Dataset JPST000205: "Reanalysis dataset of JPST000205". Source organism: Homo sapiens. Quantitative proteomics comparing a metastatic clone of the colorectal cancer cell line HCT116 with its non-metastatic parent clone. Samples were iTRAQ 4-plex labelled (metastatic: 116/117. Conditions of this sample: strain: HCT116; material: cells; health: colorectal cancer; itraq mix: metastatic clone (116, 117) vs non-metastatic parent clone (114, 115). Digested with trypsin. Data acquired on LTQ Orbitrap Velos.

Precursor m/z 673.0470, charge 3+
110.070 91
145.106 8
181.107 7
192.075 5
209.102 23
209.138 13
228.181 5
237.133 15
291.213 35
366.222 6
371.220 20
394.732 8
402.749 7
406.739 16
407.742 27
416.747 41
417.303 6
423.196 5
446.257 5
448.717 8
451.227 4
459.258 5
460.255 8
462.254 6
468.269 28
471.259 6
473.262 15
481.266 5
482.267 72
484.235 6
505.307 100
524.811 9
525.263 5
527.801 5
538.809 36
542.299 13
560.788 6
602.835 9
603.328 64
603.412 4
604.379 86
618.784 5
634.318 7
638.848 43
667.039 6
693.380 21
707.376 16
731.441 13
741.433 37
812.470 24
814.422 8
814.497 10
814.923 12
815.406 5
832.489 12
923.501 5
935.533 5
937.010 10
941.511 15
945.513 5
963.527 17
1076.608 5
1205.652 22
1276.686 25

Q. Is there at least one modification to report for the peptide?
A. Yes, this peptide has an iTRAQ 4-plex tag on the N-terminus, an iTRAQ 4-plex tag on K1 and an iTRAQ 4-plex tag on K13.

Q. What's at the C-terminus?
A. The residue is lysine (K).

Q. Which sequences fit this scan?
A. [iTRAQ4plex]-K[iTRAQ4plex]WQTMIEAHVDVK[iTRAQ4plex]
How sure: 0.99
Competing matches: none

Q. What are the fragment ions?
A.
110.070,Imm-H
181.107,int. AH-CO
209.102,int. AH
209.138,int. HV-CO
237.133,int. HV
291.213,y1
366.222,b3^2+
371.220,y5^2+
406.739,y6^2+
407.742,b4-H2O^2+
416.747,b4^2+
417.303,b1
423.196,int. AHVD
451.227,int. IEAH
462.254,y7-H2O^2+
471.259,y7^2+
473.262,b5-H2O^2+
482.267,b5^2+
505.307,y3
527.801,y8^2+
538.809,b6^2+
603.328,b7^2+
604.379,y4
638.848,b8^2+
667.039,p-H2O^3+
707.376,b9^2+
731.441,b3
741.433,y5
812.470,y6
814.422,b11^2+
814.923,b11^2+ isotope
832.489,b4
923.501,y7-H2O
935.533,a5
941.511,y7
945.513,b5-H2O
963.527,b5
1076.608,b6
1205.652,b7
1276.686,b8

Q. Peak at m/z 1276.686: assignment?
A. For m/z 1276.686, the assignment is b8: the first 8 residues (KWQTMIEA), charge 1+.

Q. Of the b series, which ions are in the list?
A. b1, b3, b4, b5, b6, b7, b8, b9 and b11.

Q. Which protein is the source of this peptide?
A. Small ribosomal subunit protein eS1 (RPS3A, P61247), residues 116 to 128.